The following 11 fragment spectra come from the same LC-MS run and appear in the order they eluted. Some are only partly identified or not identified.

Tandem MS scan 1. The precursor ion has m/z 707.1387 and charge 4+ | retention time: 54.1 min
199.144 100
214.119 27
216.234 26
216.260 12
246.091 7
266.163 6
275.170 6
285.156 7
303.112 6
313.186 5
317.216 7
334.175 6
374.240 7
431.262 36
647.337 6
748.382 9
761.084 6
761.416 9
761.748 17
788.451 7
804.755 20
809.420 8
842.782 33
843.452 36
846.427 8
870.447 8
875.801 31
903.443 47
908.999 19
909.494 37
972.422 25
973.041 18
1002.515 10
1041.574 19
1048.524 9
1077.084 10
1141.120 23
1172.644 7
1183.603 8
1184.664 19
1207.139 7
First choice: VVVNMGAAHKNQAYRPLLLTTDNGIK as its M+2 isotope (85%)
Theoretical neutral mass: 2822.5225 Da
Matched intensity: 69%
Bond coverage: 12 of 25
Ions assigned: [(199.144, "b2"), (909.494, "y16++ M+1"), (431.262, "y4"), (843.452, "y8-H2O"), (842.782, "y23+++"), (875.801, "y24+++"), (214.119, "internal VN"), (1141.120, "y21++"), (804.755, "y22+++"), (908.999, "y16++"), (1041.574, "y18++"), (973.041, "y17++"), (761.748, "y21+++ M+2"), (1077.084, "y19++"), (761.416, "y21+++ M+1"), (748.382, "y7"), (246.091, "internal NM"), (285.156, "internal NGI"), (317.216, "y3"), (647.337, "y6"), (761.084, "y21+++"), (266.163, "internal HK"), (303.112, "internal NMG"), (313.186, "internal VVN")]

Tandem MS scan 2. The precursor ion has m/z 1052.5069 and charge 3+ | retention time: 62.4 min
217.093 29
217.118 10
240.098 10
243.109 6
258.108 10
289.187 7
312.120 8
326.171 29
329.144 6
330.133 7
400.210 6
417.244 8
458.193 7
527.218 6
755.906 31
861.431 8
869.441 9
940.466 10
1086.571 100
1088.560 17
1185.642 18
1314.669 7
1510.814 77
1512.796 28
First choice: EAEQSQNQAGETN[Deamidated]GSIPVEVPKTDLDQAAK (45%); else EAEQSQNQAGETNGSIPVEVPKTDLDQAAK as its M+1 isotope (30%); else EAEQSQN[Deamidated]QAGETNGSIPVEVPKTDLDQAAK (10%)
Deamidation and a 13C precursor both add about 1 Da.
Ions assigned for the first candidate: [(1086.571, "y10"), (1510.814, "y14"), (755.906, "y14++"), (326.171, "internal PVE"), (1185.642, "y11"), (258.108, "internal EQ"), (240.098, "internal EQ-H2O"), (312.120, "b3-H2O"), (417.244, "y4"), (861.431, "y8"), (458.193, "b4"), (289.187, "y3"), (1314.669, "y12"), (330.133, "b3"), (527.218, "b5-H2O"), (243.109, "internal QN"), (329.144, "internal AEQ")]

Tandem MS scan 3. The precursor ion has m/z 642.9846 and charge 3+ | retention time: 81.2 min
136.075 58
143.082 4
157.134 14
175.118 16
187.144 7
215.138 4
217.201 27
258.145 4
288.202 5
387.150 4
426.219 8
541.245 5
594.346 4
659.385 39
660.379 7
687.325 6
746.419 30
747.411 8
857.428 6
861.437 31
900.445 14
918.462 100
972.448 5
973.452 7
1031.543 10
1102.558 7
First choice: STDTYSGIAIGN[Deamidated]SGSNLLR (90%)
Theoretical neutral mass: 1925.9330 Da
Matched intensity: 72%
Bond coverage: 7 of 18
Ions assigned: [(918.462, "y9"), (136.075, "immonium Y"), (659.385, "y6"), (861.437, "y8"), (746.419, "y7"), (175.118, "y1"), (900.445, "y9-H2O"), (1031.543, "y10"), (288.202, "y2"), (387.150, "b4-H2O"), (258.145, "internal SGI")]

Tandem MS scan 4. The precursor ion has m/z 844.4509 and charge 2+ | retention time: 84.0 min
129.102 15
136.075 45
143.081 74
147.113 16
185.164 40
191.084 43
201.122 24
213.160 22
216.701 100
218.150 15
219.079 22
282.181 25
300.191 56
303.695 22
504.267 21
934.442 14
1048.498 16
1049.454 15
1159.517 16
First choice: IVSLVQNGEMIN[Deamidated]ELK (85%)
Theoretical neutral mass: 1686.8862 Da
Matched intensity: 35%
Bond coverage: 5 of 14
Ions assigned: [(300.191, "b3"), (185.164, "a2"), (282.181, "b3-H2O"), (213.160, "b2"), (504.267, "y4"), (1048.498, "y9"), (147.113, "y1"), (129.102, "y1-H2O")]

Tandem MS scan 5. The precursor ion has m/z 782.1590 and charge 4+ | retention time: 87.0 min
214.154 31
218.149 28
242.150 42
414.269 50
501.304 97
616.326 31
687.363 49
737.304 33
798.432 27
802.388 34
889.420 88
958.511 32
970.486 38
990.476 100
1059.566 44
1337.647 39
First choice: QLFKEGLQEIGETSVKFTVTSDADSPVAK as its M+1 isotope (90%)
Theoretical neutral mass: 3123.5976 Da
Matched intensity: 83%
Bond coverage: 10 of 28
Ions assigned: [(990.476, "y10"), (501.304, "y5"), (889.420, "y9"), (414.269, "y4"), (687.363, "y7"), (1059.566, "b19-NH3++"), (242.150, "b2"), (1337.647, "y13"), (802.388, "y8"), (214.154, "a2"), (616.326, "y6"), (218.149, "y2")]

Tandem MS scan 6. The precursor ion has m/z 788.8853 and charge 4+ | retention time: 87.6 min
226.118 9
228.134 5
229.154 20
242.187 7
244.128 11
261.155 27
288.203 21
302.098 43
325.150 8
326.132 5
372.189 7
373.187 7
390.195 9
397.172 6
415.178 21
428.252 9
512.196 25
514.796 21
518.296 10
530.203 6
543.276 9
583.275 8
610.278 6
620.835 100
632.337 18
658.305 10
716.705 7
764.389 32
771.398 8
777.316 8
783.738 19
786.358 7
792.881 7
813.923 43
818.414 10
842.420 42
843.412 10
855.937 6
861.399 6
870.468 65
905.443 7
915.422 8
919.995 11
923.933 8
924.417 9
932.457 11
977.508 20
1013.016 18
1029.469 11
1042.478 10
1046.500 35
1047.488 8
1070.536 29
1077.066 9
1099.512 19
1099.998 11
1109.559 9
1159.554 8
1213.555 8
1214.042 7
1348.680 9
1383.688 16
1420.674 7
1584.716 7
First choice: ALKNGEIDINSFQHYN[Deamidated]FLNNWNKENK as its M+1 isotope (50%); else ALKN[Deamidated]GEIDINSFQHYNFLNNWNKENK as its M+1 isotope (30%); else ALKNGEIDINSFQHYNFLN[Deamidated]NWNKENK as its M+1 isotope (5%)
Ions assigned for the first candidate: [(1046.500, "y8"), (261.155, "y2"), (1099.512, "y17++"), (632.337, "y5"), (932.457, "y7"), (244.128, "y2-NH3"), (1029.469, "y8-NH3"), (1042.478, "y16++"), (818.414, "y6"), (518.296, "y4"), (390.195, "y3"), (1213.555, "y19++"), (915.422, "y7-NH3"), (1584.716, "y12"), (372.189, "y3-H2O"), (792.881, "y12++"), (861.399, "y13++")]

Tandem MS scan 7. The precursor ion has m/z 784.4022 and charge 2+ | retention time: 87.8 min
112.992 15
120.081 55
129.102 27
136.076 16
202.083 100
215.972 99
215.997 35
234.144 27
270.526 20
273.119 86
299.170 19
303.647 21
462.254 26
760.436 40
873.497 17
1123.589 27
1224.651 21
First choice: SNAATSYINAIIN[Deamidated]SK (95%)
Theoretical neutral mass: 1566.7890 Da
Matched intensity: 56%
Bond coverage: 7 of 14
Ions assigned: [(202.083, "b2"), (273.119, "b3"), (129.102, "y1-H2O"), (234.144, "y2"), (1123.589, "y10"), (462.254, "y4"), (1224.651, "y11"), (299.170, "internal INA"), (873.497, "y8"), (136.076, "immonium Y")]

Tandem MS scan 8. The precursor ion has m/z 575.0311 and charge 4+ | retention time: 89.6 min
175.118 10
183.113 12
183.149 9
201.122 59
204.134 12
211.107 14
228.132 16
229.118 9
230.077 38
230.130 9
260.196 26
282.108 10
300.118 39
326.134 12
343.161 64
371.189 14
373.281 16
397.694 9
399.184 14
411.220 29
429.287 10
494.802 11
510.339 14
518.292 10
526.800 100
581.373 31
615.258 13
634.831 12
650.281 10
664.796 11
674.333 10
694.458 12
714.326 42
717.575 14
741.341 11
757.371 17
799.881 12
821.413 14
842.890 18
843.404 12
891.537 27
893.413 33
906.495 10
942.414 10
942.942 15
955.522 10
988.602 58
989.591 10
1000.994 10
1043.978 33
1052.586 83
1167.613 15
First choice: IPSDVTSGIVVLSTQSGMPADGK with a calcium ion in place of two protons (+37.947 Da) (unlocalised) (40%)
Ions assigned: [(714.326, "y14++"), (1043.978, "y21++"), (893.413, "y18++"), (842.890, "y17++"), (757.371, "b8"), (942.942, "y19++"), (615.258, "y12++"), (204.134, "y2"), (664.796, "y13++"), (183.149, "a2")]

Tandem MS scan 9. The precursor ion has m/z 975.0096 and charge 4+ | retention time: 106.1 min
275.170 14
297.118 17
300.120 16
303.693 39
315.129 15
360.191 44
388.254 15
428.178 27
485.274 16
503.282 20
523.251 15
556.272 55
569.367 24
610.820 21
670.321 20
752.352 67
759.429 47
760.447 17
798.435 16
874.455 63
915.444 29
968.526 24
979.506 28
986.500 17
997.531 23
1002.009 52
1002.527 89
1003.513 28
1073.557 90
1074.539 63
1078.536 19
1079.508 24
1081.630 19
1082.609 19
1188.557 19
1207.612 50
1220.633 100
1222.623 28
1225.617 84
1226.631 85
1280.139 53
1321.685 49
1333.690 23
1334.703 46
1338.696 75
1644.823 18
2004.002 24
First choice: EQGLDNLKVIDLPSDQKPYVYFIFAQDQKDLQK as its M+1 isotope (85%); else EQGLDNLKVIDLPSDQ[Deamidated]KPYVYFIFAQDQKDLQK (5%)
Deamidation and a 13C precursor both add about 1 Da.
Theoretical neutral mass: 3895.0044 Da
Matched intensity: 65%
Bond coverage: 12 of 32
Ions assigned for the first candidate: [(1220.633, "y10"), (1073.557, "y9"), (1002.527, "y8"), (1338.696, "b23++"), (752.352, "b7-H2O"), (874.455, "y7"), (556.272, "internal PSDQK"), (1002.009, "y16++"), (1207.612, "b11-H2O"), (1321.685, "b12-NH3"), (759.429, "y6"), (1334.703, "y11 M+1"), (360.191, "internal PYV"), (1222.623, "y20-NH3++"), (979.506, "b9-H2O"), (428.178, "internal PSDQ"), (997.531, "b9"), (1333.690, "y11"), (610.820, "y10++"), (670.321, "internal PYVYF"), (503.282, "y4"), (297.118, "b3-H2O"), (300.120, "internal PSD"), (485.274, "y4-H2O"), (523.251, "internal PYVY"), (388.254, "y3"), (315.129, "b3"), (275.170, "y2")]

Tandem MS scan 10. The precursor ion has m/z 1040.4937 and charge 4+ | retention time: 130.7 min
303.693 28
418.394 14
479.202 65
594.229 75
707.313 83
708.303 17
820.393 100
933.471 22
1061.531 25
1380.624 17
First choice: LTTLGC[Carbamidomethyl]WGAYPYKDEGTTSYLLTGEDGFQLLIDC[Carbamidomethyl]GSR as its M+1 isotope (60%)
Ions assigned: [(820.393, "y7"), (707.313, "y6"), (594.229, "y5"), (479.202, "y4"), (1061.531, "y9"), (933.471, "y8"), (1380.624, "b25-H2O++")]

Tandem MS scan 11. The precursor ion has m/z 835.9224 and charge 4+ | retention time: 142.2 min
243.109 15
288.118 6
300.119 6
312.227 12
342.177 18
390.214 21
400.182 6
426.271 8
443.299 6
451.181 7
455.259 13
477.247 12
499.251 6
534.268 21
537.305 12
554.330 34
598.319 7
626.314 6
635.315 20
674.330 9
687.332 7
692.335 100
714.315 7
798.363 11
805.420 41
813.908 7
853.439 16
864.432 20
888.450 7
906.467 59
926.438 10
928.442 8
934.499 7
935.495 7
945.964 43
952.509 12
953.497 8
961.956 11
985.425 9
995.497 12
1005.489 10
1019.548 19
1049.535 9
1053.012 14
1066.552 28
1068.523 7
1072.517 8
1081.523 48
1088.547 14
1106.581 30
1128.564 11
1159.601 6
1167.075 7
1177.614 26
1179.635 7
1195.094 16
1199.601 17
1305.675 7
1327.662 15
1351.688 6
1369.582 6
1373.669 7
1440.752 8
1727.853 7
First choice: VLVNQPDSVGGIGDVYTDALQASLTLGTGSWGK + a sodium ion in place of a proton (+21.982 Da) (site open) (90%)
Ions assigned: [(692.335, "y7"), (906.467, "y9"), (1081.523, "y21++"), (945.964, "y18++"), (805.420, "y8"), (554.330, "b5"), (1106.581, "y11"), (1066.552, "b11"), (1177.614, "y12"), (534.268, "y5"), (390.214, "y3"), (635.315, "y6"), (864.432, "y17++"), (1019.548, "y10"), (342.177, "internal VNQ"), (853.439, "b8"), (1195.094, "y24++"), (243.109, "internal NQ"), (1053.012, "y20++"), (455.259, "internal LVNQ"), (995.497, "y19++"), (312.227, "b3"), (537.305, "b5-NH3"), (477.247, "y4"), (952.509, "b9"), (1049.535, "b11-NH3"), (674.330, "y7-H2O"), (426.271, "b4"), (1072.517, "y21-H2O++"), (1305.675, "y13"), (813.908, "y16++"), (1179.635, "b12"), (935.495, "b9-H2O M+1"), (934.499, "b9-H2O"), (1727.853, "y17"), (888.450, "y9-H2O"), (1159.601, "y12-H2O"), (300.119, "internal PDS"), (1351.688, "b14")]

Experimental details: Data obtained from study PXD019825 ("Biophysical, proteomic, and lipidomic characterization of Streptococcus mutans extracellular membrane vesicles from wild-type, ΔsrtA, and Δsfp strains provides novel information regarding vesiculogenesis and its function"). Sample organism: Streptococcus mutans serotype C. Sample conditions: material: cytoplasmic membrane; medium: Terleckyj defined medium; genotype: sfp deletion. The sample was digested using trypsin. Which instrument? Q Exactive HF.